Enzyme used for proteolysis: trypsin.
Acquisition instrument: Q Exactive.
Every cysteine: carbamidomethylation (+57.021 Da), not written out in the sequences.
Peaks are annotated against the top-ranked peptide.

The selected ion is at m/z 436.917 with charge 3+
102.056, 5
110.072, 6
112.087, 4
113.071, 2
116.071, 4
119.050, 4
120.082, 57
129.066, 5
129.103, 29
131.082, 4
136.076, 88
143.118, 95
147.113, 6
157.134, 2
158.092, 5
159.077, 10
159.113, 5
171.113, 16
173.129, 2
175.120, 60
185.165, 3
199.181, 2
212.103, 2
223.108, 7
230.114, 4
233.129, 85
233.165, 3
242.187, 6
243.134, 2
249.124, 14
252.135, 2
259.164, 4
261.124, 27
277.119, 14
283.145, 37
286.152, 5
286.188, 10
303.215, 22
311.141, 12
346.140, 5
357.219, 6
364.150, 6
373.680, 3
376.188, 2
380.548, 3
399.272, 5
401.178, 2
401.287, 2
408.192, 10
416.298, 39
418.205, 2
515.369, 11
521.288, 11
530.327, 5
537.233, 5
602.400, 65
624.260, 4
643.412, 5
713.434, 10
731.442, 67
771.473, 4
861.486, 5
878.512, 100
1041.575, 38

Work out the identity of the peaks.
175.120 -> y1 | 303.215 -> y2 | 416.298 -> y3 | 515.369 -> y4 | 602.400 -> y5 | 731.442 -> y6 | 878.512 -> y7 | 1041.575 -> y8 | 521.288 -> y8(2+) | 171.113 -> b2 | 158.092 -> y1-NH3 | 286.188 -> y2-NH3 | 399.272 -> y3-NH3 | 713.434 -> y6-H2O | 357.219 -> y6-H2O(2+) | 861.486 -> y7-NH3 | 143.118 -> a2 | 233.129 -> internal-PY-CO | 242.187 -> internal-IK | 249.124 -> internal-FE-CO | 261.124 -> internal-PY | 277.119 -> internal-FE | 283.145 -> internal-YF-CO | 311.141 -> internal-YF | 346.140 -> internal-FES-H2O | 364.150 -> internal-FES | 408.192 -> internal-PYF | 537.233 -> internal-PYFE | 102.056 -> E immonium | 112.087 -> R-NH3 immonium | 120.082 -> F immonium | 136.076 -> Y immonium

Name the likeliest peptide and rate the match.
AVPYFESVIKR
Match confidence: 99%
Looks chimeric with: TGALELLR, charge 2, m/z 436.77; its peaks: 159.077 -> b2 | 230.114 -> b3 | 401.287 -> y3 | 530.327 -> y4 | 643.412 -> y5 | 771.473 -> y7